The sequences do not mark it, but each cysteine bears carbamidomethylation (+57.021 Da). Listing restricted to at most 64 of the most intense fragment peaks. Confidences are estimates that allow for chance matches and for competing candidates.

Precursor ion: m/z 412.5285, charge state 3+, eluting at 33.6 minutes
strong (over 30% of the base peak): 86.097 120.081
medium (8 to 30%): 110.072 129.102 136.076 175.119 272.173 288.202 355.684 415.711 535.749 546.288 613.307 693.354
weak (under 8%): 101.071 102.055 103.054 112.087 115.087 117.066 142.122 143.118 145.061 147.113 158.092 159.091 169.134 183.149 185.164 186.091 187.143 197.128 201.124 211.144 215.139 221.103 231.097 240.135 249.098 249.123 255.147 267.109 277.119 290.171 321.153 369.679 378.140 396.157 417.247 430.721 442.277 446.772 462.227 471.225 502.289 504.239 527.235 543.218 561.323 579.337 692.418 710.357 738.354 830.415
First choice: FEEHFEELR - 0.99
Precursor mass error: +1.5 ppm | Matched intensity: 63% | Backbone bonds with an ion: 7 of 8 | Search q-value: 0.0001 | Protein's organism: Toxoplasma gondii | Precursor neutral mass: 1234.564 Da
Assignments:
Imm-F	120.081
Imm-L/I	86.097
Imm-H	110.072
y5+	693.354
y1+	175.119
y6++	415.711
y4+	546.288
y2+	288.202
y8-H2O++	535.749
a2+	249.123
internal EH-H2O	249.098
Imm-E	102.055
y3+	417.247
internal EH	267.109
y7-H2O++	471.225
y1-NH3+	158.092
y6+	830.415
b4+	543.218
Imm-R-NH3	112.087
b2+	277.119

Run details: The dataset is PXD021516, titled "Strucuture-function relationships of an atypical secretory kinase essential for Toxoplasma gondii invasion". Biological source: Toxoplasma gondii GT1. Digestion protease: trypsin. Measurements were performed with Q Exactive Plus as the instrument.